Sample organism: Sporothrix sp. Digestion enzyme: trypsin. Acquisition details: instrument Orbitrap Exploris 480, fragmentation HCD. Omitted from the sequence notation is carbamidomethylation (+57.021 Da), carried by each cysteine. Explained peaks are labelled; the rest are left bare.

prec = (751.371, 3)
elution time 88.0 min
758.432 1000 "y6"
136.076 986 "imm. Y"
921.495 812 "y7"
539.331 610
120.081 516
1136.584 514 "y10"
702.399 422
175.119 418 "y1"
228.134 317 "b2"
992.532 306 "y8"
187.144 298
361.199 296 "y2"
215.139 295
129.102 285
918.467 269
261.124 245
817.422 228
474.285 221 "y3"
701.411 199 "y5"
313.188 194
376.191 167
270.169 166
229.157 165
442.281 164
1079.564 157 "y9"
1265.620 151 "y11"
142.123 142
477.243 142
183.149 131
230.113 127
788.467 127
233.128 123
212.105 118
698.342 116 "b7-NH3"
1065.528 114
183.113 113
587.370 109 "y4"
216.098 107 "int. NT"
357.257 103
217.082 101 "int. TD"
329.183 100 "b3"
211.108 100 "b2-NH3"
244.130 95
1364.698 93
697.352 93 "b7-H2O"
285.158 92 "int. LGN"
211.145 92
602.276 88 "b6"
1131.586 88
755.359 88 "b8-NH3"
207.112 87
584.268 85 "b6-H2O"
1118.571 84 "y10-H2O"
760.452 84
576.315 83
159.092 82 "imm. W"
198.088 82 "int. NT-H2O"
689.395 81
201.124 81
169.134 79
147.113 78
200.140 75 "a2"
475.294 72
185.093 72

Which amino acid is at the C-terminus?
R (arginine).

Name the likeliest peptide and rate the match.
LNTGTDLGNTEGSAYGNLLWR (confident)

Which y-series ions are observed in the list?
y1, y2, y3, y4, y5, y6, y7, y8, y9, y10 and y11.

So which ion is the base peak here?
The peak at m/z 758.432 is y6: the last 6 residues (GNLLWR), charge 1+.